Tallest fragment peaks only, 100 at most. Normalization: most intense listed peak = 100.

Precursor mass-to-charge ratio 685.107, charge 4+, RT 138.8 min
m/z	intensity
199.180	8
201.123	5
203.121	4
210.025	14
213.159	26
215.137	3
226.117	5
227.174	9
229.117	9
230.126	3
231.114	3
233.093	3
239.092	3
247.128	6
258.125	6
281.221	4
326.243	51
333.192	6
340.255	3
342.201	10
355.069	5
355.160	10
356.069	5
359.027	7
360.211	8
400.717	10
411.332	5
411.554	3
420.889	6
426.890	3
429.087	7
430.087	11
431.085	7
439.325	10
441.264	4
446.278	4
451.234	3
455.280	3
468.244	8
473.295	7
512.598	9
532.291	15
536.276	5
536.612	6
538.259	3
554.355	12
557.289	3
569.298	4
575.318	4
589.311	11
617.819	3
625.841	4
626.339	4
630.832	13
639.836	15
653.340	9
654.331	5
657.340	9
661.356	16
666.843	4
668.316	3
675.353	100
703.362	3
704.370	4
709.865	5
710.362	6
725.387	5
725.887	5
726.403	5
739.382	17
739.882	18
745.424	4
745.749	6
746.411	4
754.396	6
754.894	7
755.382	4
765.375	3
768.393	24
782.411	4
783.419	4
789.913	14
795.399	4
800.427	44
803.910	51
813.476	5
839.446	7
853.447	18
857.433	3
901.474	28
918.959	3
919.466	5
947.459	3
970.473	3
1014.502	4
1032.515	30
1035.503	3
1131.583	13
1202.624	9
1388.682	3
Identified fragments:
y2 333.19
y3 446.28
y4 575.32
y6 800.43
y6^2+ 400.72
y7 901.47
y8 1032.52
y9 1131.58
y10 1202.62
b10^2+ 532.29
b11^2+ 589.31
b12^2+ 639.84
b12^3+ 426.89
b13^2+ 675.35
b14^2+ 768.39
b14^3+ 512.60
b15^2+ 803.91
b15^3+ 536.28
b16^2+ 853.45
b16^3+ 569.30
b17^2+ 918.96
y6-18 782.41
y8-18 1014.50
y9-18^2+ 557.29
b12-18^2+ 630.83
b13-17^2+ 666.84
b15-17^2+ 795.40
int VM-28 203.12
int PQ 226.12
int AW-28 230.13
int VM 231.11
int MT 233.09
int AW 258.13
int PQE 355.16
int PQEL 468.24
b15^3+ isotope 536.61
b17^2+ isotope 919.47
Ranking:
  RKNRPPGAADNTAWAVMTPQELWK 99%
Elemental formula: C121H189N37O34S | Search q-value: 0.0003 | Neutral mass: 2736.399 Da | Order not fixed by the main ion series: R1-D10, P19-Q20, W23-K24

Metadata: The study covers Homo sapiens and Mus musculus. Digestion was done with trypsin. Mass spectrometer: Q Exactive.